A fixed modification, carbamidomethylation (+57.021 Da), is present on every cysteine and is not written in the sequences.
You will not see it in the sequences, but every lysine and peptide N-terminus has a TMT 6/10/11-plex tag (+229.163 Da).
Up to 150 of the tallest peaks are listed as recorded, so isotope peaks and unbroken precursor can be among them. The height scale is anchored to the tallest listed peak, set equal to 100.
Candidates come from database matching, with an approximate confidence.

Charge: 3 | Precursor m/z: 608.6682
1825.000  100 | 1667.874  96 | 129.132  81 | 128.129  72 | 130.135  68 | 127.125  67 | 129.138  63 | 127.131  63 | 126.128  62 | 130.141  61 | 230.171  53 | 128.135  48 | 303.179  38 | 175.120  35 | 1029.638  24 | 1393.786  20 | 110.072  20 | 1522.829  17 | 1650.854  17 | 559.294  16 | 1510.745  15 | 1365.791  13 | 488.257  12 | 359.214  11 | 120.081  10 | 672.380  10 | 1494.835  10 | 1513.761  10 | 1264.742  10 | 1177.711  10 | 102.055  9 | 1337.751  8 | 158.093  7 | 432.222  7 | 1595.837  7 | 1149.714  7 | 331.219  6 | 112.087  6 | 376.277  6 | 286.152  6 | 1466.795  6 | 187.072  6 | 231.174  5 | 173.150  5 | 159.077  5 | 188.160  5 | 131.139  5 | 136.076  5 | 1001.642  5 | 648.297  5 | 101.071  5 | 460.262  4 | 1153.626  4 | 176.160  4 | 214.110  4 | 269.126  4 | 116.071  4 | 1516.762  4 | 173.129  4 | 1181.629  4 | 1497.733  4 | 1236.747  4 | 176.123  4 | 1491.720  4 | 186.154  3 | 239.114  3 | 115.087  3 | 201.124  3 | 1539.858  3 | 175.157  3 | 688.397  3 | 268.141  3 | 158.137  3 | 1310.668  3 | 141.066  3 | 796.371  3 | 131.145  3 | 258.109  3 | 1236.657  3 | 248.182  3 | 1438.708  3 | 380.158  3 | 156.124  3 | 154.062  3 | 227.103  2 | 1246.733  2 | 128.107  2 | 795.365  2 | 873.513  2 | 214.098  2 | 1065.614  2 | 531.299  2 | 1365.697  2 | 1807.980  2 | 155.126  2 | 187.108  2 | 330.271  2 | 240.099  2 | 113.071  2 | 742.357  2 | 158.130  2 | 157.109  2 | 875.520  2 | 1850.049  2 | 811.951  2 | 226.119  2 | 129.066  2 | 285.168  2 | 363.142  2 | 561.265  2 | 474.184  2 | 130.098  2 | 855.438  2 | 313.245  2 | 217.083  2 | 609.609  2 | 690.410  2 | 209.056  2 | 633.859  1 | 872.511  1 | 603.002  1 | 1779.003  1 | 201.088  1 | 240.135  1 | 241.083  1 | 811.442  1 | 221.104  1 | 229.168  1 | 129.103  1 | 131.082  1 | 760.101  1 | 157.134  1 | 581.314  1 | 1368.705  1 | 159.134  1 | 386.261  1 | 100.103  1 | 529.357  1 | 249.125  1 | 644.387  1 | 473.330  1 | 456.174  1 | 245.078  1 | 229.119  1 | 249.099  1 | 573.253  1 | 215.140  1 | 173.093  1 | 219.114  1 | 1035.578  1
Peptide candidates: {"EEAIKFSEEQR": "99%"}
Modifications: only the fixed ones
Elemental formula: C74[13C]8H132N18[15N]2O26
Precursor mass error: -0.2 ppm
Share of listed intensity explained: 60%
Species: Homo sapiens
Precursor neutral mass: 1822.983 Da
Fragment assignments:
- Imm-Q, 101.071
- Imm-E, 102.055
- Imm-R-17, 112.087
- Imm-F, 120.081
- reporter, 126.128
- reporter, 127.125
- reporter, 127.131
- reporter, 128.129
- reporter, 128.135
- reporter, 129.132
- reporter, 129.138
- reporter, 130.135
- reporter, 130.141
- reporter, 131.139
- reporter, 131.145
- y1-18, 157.109
- y1-17, 158.093
- y1, 175.120
- y1 13C, 176.123
- intact tag, 230.171
- intact tag 13C, 231.174
- y2-18, 285.168
- y2-17, 286.152
- y2, 303.179
- a1, 331.219
- b1, 359.214
- y3, 432.222
- a2, 460.262
- int(SEEQ), 474.184
- b2, 488.257
- a3, 531.299
- b3, 559.294
- y4, 561.265
- a4, 644.387
- y5, 648.297
- b4, 672.380
- y6, 795.365
- a5, 1001.642
- b5, 1029.638

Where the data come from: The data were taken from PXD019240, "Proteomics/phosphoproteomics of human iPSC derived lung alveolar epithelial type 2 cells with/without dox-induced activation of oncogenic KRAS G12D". Sample source (organism): Homo sapiens. Recorded for this sample: strain: iPSC line with NKX2-1 GFP and SFTPC tdTomato reporters; material: iPSC-derived alveolar epithelial type 2 cells; genotype: doxycycline-inducible KRAS G12D in AAVS1; extract: whole proteome; tmt mix: doxycycline vs vehicle. Digestion was done with trypsin. Acquired on Q Exactive HF-X. These are deconvoluted peaks, so an ion of higher charge, the precursor included, can appear at its 1+ m/z.